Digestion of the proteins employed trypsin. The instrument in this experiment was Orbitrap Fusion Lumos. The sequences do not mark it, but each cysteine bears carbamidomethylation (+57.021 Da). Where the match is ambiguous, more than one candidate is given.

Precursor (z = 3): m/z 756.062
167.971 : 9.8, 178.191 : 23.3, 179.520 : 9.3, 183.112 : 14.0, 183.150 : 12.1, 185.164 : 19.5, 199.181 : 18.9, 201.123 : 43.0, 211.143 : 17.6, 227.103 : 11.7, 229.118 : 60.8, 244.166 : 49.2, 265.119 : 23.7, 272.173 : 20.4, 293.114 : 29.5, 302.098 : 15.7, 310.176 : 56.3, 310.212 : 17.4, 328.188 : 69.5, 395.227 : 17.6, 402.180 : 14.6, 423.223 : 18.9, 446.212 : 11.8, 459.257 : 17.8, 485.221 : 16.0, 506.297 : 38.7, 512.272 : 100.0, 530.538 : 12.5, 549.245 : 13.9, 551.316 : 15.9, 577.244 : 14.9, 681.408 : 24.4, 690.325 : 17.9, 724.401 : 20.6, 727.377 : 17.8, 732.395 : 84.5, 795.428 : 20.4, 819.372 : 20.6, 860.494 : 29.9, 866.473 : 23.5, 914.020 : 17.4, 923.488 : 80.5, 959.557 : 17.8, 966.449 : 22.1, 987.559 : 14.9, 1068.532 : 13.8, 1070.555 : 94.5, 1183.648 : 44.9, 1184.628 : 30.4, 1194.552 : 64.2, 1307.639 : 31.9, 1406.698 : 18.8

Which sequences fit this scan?
1. YEFHLEFLDLVKPEPVYK [0.99]

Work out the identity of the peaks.
mz,ion
732.40,y6
328.19,int(DLV)
1194.55,b9
310.18,y2
506.30,y4
1307.64,b10
860.49,y7
293.11,b2
265.12,a2
966.45,b7
724.40,y12²⁺
819.37,b6
423.22,int(PEPV)
1406.70,b11
690.33,b5
959.56,y8
914.02,y15²⁺
987.56,y16²⁺
577.24,b4
549.25,a4

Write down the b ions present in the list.
b2, b4, b5, b6, b7, b9, b10 and b11.

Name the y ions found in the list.
y2, y4, y6, y7, y8, y12, y15 and y16.